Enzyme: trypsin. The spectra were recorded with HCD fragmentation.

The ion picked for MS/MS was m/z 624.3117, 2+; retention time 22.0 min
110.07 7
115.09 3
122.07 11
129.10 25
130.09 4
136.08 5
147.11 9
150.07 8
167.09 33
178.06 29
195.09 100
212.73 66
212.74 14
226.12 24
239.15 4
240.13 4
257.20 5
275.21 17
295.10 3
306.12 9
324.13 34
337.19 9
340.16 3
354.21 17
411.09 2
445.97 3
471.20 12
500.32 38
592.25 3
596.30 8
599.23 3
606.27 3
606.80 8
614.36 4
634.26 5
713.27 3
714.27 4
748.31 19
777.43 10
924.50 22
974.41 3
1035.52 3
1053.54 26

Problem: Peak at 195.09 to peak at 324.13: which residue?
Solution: The spacing comes out at 129.04. That corresponds to glutamate (E), residue mass 129.04.

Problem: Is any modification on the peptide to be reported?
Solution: No, none to report.

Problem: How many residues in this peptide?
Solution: 10 residues long.

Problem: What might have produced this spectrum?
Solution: GHEFYNPQKK 99%

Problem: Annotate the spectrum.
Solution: 110.07 -> imm(H), 129.10 -> y1-18, 130.09 -> y1-17, 136.08 -> imm(Y), 147.11 -> y1, 167.09 -> a2, 195.09 -> b2, 226.12 -> int(PQ), 257.20 -> y2-18, 275.21 -> y2, 306.12 -> b3-18, 324.13 -> b3, 340.16 -> int(NPQ), 354.21 -> int(PQK), 471.20 -> b4, 500.32 -> y4, 606.27 -> a5, 614.36 -> y5, 634.26 -> b5, 748.31 -> b6, 777.43 -> y6, 924.50 -> y7, 1035.52 -> y8-18, 1053.54 -> y8

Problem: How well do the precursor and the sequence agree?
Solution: The calculated m/z equals 624.3120; accordingly, the error equals -0.5 ppm.